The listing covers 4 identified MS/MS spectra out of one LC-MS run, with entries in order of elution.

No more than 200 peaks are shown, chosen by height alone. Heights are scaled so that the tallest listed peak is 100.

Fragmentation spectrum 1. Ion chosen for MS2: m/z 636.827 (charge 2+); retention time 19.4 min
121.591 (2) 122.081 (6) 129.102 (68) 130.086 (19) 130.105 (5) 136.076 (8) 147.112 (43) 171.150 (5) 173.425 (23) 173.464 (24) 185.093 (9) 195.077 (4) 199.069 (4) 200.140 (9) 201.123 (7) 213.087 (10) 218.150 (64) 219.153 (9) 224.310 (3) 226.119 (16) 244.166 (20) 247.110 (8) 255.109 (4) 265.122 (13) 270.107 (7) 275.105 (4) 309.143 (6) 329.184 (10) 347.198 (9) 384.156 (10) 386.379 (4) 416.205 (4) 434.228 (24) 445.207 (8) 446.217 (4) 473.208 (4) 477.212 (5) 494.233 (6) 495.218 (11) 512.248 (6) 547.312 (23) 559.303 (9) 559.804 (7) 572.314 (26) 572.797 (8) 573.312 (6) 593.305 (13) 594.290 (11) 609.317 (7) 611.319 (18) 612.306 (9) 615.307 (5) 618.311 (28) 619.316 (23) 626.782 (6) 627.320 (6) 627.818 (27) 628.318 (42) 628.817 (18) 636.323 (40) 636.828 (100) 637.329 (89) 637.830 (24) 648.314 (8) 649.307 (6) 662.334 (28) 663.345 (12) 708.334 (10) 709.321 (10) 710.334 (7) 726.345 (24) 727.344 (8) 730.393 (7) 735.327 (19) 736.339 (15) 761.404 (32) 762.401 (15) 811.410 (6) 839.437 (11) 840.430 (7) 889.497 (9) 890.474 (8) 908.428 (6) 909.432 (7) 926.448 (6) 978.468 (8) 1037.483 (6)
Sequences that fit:
- [Delta:H(2)C(2)]-EGGNKVDISEAK [fairly high]
Intensity explained: 66%
Residues whose order the peaks leave open: none
Fragment annotation:
129.102,y1-H2O
130.086,y1-NH3
130.105,y1-H2O 13C
147.112,y1
185.093,a2
195.077,b2-H2O
200.140,y2-H2O
201.123,y2-NH3
213.087,b2
218.150,y2
219.153,y2 13C
270.107,b3
329.184,y3-H2O
347.198,y3
384.156,b4
434.228,y4
494.233,b5-H2O
495.218,b5-NH3
512.248,b5
547.312,y5
559.303,y11++
559.804,y11++ 13C
593.305,b6-H2O
594.290,b6-NH3
611.319,b6
627.818,precursor-H2O++
628.318,precursor-NH3++
628.817,precursor-NH3++ 13C
636.828,precursor++
637.329,precursor++ 13C
637.830,precursor++ 13C2
662.334,y6
708.334,b7-H2O
709.321,b7-NH3
726.345,b7
727.344,b7 13C
761.404,y7
762.401,y7 13C
839.437,b8
889.497,y8
909.432,b9-NH3
926.448,b9
1037.483,b10-H2O

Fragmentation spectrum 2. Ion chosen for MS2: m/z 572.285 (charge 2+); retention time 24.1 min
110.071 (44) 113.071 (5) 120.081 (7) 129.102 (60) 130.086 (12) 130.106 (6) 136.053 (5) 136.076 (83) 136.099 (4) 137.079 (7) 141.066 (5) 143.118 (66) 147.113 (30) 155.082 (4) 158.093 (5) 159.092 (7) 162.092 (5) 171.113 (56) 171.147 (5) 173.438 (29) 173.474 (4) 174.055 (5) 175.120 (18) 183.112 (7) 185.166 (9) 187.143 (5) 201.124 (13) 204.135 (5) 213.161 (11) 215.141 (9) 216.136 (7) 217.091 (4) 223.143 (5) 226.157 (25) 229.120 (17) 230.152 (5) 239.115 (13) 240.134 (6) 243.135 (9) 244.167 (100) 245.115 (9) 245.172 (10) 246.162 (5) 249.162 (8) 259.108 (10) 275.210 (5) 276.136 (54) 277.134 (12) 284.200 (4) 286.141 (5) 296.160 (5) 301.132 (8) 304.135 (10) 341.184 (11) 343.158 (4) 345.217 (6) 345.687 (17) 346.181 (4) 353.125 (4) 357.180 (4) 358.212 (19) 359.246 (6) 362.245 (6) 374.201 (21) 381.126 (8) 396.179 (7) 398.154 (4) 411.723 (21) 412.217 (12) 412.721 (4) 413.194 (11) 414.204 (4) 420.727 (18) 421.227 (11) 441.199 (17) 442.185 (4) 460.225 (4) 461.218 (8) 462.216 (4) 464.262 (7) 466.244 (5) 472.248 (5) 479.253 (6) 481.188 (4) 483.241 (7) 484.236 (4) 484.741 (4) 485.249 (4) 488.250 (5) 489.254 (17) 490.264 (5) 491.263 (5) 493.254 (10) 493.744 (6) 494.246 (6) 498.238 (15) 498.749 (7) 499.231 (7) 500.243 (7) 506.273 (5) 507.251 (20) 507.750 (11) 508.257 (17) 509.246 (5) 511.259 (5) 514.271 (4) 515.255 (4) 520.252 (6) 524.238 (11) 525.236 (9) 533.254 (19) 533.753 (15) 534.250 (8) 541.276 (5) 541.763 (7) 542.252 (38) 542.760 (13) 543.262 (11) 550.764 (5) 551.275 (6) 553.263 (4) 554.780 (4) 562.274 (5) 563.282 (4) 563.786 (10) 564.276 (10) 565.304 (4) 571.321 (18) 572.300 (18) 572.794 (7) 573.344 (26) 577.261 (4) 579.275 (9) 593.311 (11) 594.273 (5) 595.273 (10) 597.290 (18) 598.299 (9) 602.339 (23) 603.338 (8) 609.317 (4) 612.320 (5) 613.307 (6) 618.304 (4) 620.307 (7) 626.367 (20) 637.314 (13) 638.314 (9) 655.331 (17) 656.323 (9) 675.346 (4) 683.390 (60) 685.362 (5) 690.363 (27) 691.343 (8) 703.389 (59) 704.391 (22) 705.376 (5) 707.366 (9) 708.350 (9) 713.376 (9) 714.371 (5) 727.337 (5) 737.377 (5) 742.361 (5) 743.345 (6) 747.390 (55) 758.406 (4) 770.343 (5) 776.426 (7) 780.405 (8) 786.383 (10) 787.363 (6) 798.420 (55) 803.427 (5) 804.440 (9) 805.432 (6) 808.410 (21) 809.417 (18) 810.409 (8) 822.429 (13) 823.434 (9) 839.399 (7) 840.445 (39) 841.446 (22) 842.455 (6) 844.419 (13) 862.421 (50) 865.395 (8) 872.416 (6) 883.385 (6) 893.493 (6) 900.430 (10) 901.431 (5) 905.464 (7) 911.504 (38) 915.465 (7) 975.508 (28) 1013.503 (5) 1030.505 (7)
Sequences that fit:
- [Delta:H(2)C(2)]-NYHTLMNPK [fairly high]
Intensity explained: 36%
Residues whose order the peaks leave open: none
Fragment annotation:
110.071,imm. H
113.071,a1
129.102,y1-H2O
130.086,y1-NH3
130.106,y1-H2O 13C
136.076,imm. Y
137.079,imm. Y 13C
141.066,b1
147.113,y1
226.157,y2-H2O
244.167,y2
245.172,y2 13C
276.136,a2
304.135,b2
341.184,y3-NH3
346.181,int(TLM)
358.212,y3
411.723,y7-H2O++
412.217,y7-NH3++
412.721,y7-NH3++ 13C
413.194,a3
420.727,y7++
421.227,y7++ 13C
441.199,b3
460.225,int(TLMN)
483.241,int(HTLM)
489.254,y4
493.254,y8-H2O++
493.744,y8-NH3++
494.246,y8-NH3++ 13C
499.231,b8++
524.238,b4-H2O
563.786,precursor-NH3++
602.339,y5
603.338,y5 13C
637.314,b5-H2O
638.314,b5-H2O 13C
655.331,b5
703.389,y6
704.391,y6 13C
822.429,y7-H2O
823.434,y7-H2O 13C
840.445,y7
841.446,y7 13C
842.455,y7 13C2
883.385,b7-NH3

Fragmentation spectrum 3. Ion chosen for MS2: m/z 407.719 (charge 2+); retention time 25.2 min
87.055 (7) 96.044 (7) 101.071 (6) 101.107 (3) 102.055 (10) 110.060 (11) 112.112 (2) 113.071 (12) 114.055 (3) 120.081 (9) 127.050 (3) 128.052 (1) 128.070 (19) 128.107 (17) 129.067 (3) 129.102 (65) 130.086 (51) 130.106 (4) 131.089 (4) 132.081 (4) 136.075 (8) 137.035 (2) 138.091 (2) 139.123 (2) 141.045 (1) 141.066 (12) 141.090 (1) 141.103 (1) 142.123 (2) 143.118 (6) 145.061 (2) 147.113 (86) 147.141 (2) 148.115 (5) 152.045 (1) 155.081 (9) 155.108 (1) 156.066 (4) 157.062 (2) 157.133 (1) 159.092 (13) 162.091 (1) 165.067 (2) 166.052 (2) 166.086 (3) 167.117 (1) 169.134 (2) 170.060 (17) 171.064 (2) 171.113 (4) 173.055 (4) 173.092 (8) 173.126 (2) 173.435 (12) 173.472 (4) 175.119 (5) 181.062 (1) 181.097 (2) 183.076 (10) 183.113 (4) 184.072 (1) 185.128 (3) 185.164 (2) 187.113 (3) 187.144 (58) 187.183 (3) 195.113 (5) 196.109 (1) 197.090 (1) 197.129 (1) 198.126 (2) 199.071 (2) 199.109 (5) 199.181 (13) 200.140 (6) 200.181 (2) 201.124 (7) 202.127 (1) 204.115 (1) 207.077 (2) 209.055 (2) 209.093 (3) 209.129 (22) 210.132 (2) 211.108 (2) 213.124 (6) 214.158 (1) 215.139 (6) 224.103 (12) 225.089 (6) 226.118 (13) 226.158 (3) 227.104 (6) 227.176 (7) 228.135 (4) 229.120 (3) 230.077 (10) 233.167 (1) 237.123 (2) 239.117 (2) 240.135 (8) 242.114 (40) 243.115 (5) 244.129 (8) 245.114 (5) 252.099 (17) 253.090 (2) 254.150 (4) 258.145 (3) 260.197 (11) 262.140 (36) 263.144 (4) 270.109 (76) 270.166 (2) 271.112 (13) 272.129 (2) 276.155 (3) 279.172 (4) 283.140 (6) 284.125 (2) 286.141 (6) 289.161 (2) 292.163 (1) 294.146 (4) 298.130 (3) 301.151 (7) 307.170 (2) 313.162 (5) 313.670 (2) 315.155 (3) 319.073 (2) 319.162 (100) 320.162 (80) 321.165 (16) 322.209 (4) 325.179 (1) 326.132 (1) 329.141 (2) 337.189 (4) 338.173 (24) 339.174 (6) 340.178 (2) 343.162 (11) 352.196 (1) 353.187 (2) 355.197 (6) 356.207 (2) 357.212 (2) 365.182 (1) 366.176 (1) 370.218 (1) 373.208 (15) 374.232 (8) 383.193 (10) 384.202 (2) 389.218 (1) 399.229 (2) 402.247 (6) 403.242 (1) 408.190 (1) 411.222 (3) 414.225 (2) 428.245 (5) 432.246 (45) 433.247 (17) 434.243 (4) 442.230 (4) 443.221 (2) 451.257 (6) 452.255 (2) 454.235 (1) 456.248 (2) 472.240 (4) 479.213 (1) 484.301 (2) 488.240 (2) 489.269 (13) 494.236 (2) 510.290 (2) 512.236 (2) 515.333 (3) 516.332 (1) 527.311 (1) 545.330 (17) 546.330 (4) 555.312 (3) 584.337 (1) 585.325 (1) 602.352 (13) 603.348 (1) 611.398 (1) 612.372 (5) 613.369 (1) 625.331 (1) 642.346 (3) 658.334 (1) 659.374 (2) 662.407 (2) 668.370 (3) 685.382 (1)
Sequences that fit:
- [Delta:H(2)C(2)]-ENLLGDK [fairly high]
Intensity explained: 48%
Residues whose order the peaks leave open: none
Fragment annotation:
87.055,imm. N
101.107,imm. K
102.055,imm. E
128.070,a1
129.102,y1-H2O
130.086,y1-NH3
130.106,y1-H2O 13C
131.089,y1-NH3 13C
143.118,int(LG-CO)
145.061,int(GD-CO)
147.113,y1
148.115,y1 13C
156.066,b1
171.113,int(LG)
173.055,int(GD)
199.181,int(LL-CO)
200.140,int(NL-CO)
227.176,int(LL)
228.135,int(NL)
242.114,a2
243.115,a2 13C
244.129,y2-H2O
245.114,y2-NH3
252.099,b2-H2O
262.140,y2
263.144,y2 13C
270.109,b2
271.112,b2 13C
286.141,int(LGD)
301.151,y3-H2O
319.162,y3
355.197,a3
365.182,b3-H2O
383.193,b3
432.246,y4
433.247,y4 13C
545.330,y5
546.330,y5 13C
642.346,y6-NH3
659.374,y6

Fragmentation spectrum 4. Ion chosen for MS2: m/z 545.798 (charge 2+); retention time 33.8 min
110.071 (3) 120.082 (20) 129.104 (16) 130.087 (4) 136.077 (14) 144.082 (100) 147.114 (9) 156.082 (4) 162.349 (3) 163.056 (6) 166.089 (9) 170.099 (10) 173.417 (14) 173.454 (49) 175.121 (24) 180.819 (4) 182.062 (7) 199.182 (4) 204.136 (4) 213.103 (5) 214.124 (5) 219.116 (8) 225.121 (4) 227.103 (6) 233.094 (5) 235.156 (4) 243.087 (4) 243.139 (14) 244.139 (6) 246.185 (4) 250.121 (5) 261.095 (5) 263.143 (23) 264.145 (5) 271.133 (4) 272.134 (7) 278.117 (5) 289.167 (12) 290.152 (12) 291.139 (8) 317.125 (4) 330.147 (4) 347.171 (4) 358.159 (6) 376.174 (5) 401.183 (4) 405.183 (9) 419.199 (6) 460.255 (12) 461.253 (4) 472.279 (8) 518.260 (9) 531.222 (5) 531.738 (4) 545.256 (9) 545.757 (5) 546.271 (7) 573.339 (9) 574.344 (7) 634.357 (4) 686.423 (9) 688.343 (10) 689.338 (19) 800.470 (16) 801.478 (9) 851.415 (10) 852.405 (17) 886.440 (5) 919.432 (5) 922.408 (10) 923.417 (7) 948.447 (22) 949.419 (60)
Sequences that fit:
- [Delta:H(2)C(2)]-TYNLLIGDR [fairly high]
Intensity explained: 24%
Residues whose order the peaks leave open: T1-Y2
Fragment annotation:
136.077,imm. Y
175.121,y1
263.143,a2
264.145,a2 13C
272.134,y2-H2O
290.152,y2
291.139,b2
330.147,y3-NH3
347.171,y3
405.183,b3
460.255,y4
518.260,b4
573.339,y5
574.344,y5 13C
686.423,y6
800.470,y7
801.478,y7 13C

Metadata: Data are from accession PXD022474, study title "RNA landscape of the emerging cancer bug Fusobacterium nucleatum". Sample source (organism): Fusobacterium nucleatum subsp. nucleatum ATCC 23726. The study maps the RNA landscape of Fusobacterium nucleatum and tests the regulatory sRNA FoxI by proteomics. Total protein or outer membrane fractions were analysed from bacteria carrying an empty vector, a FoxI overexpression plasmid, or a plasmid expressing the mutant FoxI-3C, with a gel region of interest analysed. Protease used: trypsin. The instrument in this experiment was Orbitrap Fusion; ions were fragmented by HCD.